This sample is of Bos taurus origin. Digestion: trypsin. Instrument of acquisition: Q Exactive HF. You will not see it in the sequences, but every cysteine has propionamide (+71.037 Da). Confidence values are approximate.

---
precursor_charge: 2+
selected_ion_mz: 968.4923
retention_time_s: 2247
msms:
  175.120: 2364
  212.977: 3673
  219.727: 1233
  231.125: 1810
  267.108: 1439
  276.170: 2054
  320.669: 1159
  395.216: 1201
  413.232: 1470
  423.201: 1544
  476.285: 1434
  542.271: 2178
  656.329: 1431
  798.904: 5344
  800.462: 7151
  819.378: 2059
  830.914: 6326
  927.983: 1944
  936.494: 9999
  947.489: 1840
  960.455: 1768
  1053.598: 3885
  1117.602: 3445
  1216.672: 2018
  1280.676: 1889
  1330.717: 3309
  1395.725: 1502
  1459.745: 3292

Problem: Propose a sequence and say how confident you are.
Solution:
* FKHENYGLM[Oxidation]PLNSTLR | 0.99

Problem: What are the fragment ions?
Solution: {"precursor-CH4SO++": 936.494, "y7": 800.462, "y14++": 830.914, "y14-CH4SO++": 798.904, "y10-CH4SO": 1053.598, "y10": 1117.602, "y12-CH4SO": 1330.717, "y13-CH4SO": 1459.745, "y1": 175.120, "b4": 542.271, "b6": 819.378, "b2": 276.170, "y11-CH4SO": 1216.672, "y11": 1280.676, "y8": 947.489, "b3": 413.232, "internal HE": 267.108, "y4": 476.285, "b3-H2O": 395.216}

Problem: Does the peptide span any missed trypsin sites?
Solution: 1 left uncut: after K2.